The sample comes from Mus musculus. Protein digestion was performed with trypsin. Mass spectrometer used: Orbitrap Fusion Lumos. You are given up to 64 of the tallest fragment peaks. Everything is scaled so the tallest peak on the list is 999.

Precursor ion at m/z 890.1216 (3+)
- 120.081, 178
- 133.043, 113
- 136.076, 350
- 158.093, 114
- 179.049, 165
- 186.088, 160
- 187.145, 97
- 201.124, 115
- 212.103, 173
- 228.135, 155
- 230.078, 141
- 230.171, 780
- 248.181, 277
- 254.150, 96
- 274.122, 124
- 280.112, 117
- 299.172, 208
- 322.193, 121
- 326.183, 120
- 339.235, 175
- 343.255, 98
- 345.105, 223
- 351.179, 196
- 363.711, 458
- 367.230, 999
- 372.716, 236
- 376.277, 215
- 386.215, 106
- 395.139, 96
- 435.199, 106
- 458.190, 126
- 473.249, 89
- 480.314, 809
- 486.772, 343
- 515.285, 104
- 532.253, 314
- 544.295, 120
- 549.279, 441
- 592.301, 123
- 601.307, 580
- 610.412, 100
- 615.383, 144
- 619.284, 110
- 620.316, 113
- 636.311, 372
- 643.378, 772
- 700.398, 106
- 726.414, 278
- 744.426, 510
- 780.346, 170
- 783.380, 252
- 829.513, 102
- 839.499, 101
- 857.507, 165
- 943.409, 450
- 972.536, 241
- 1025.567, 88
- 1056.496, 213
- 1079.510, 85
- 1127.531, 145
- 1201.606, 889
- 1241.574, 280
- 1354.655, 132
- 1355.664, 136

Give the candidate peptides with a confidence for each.
[TMT6plex]-HLYTLDGGDIINALC[Carbamidomethyl]FSPNRY [very strong]

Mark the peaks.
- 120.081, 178 [imm F]
- 133.043, 113 [imm C(cam)]
- 136.076, 350 [imm Y]
- 158.093, 114 [internal NA-CO]
- 179.049, 165 [?]
- 186.088, 160 [internal NA]
- 187.145, 97 [?]
- 201.124, 115 [?]
- 212.103, 173 [internal PN]
- 228.135, 155 [internal IN]
- 230.078, 141 [internal DGG]
- 230.171, 780 [whole tag]
- 248.181, 277 [?]
- 254.150, 96 [?]
- 274.122, 124 [internal LC[Carbamidomethyl]]
- 280.112, 117 [?]
- 299.172, 208 [internal INA]
- 322.193, 121 [b3++]
- 326.183, 120 [?]
- 339.235, 175 [a1]
- 343.255, 98 [?]
- 345.105, 223 [internal DGGD]
- 351.179, 196 [?]
- 363.711, 458 [b4-H2O++]
- 367.230, 999 [b1]
- 372.716, 236 [b4++]
- 376.277, 215 [?]
- 386.215, 106 [?]
- 395.139, 96 [internal C[Carbamidomethyl]FS]
- 435.199, 106 [y3-NH3]
- 458.190, 126 [?]
- 473.249, 89 [?]
- 480.314, 809 [b2]
- 486.772, 343 [b6++]
- 515.285, 104 [b7++]
- 532.253, 314 [y4-NH3]
- 544.295, 120 [?]
- 549.279, 441 [y4]
- 592.301, 123 [b9-H2O++]
- 601.307, 580 [b9++]
- 610.412, 100 [?]
- 615.383, 144 [a3]
- 619.284, 110 [y5-NH3]
- 620.316, 113 [?]
- 636.311, 372 [y5]
- 643.378, 772 [b3]
- 700.398, 106 [?]
- 726.414, 278 [b4-H2O]
- 744.426, 510 [b4]
- 780.346, 170 [?]
- 783.380, 252 [y6]
- 829.513, 102 [a5]
- 839.499, 101 [b5-H2O]
- 857.507, 165 [b5]
- 943.409, 450 [y7]
- 972.536, 241 [b6]
- 1025.567, 88 [?]
- 1056.496, 213 [y8]
- 1079.510, 85 [?]
- 1127.531, 145 [y9]
- 1201.606, 889 [b9]
- 1241.574, 280 [y10]
- 1354.655, 132 [y11]
- 1355.664, 136 [y11 isotope]